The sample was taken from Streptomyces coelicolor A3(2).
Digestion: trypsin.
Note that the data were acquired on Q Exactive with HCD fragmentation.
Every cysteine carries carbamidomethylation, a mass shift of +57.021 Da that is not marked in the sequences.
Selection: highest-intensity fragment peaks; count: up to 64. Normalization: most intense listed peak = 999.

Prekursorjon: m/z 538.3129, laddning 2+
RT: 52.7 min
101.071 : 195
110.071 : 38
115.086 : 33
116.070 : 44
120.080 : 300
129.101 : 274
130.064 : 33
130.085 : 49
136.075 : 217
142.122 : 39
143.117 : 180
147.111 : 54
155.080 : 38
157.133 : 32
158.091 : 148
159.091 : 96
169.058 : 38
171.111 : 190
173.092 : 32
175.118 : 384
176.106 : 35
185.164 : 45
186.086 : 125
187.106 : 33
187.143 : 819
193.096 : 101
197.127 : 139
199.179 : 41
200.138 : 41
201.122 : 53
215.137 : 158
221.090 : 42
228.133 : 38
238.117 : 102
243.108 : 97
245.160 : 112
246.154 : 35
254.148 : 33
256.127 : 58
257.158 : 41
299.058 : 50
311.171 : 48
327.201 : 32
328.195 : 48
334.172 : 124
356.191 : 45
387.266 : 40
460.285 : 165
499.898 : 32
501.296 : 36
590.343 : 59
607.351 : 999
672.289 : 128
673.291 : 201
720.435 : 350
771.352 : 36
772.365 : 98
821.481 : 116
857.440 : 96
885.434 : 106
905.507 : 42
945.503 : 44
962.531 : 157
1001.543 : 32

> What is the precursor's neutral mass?
Result 1074.611 Da; calc: (m/z − 1.00728) × 2.

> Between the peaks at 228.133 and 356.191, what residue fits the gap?
They sit 128.058 apart, and that matches glutamine (Q) (residue mass 128.059).

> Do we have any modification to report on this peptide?
No.

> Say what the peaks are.
101.071 is Imm-Q, 136.075 is Imm-Y, 143.117 is a2, 158.091 is y1-NH3, 171.111 is b2, 175.118 is y1, 200.138 is a3, 228.133 is b3, 243.108 is int(GGQ), 257.158 is y2-NH3, 328.195 is a4, 334.172 is int(IGY), 356.191 is b4, 387.266 is y3, 607.351 is y5, 720.435 is y6, 905.507 is y8, 945.503 is y9-NH3, 962.531 is y9

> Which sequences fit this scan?
LGGQIGYLVR
Match confidence: 99%

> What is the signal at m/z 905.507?
The ion observed at m/z 905.507 is y8. It represents the last 8 residues (GQIGYLVR), charge 1+.

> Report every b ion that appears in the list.
b2, b3 and b4.

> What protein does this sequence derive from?
Secreted penicillin-binding protein (SCO3901, Q9X8T7), residues 281 to 290.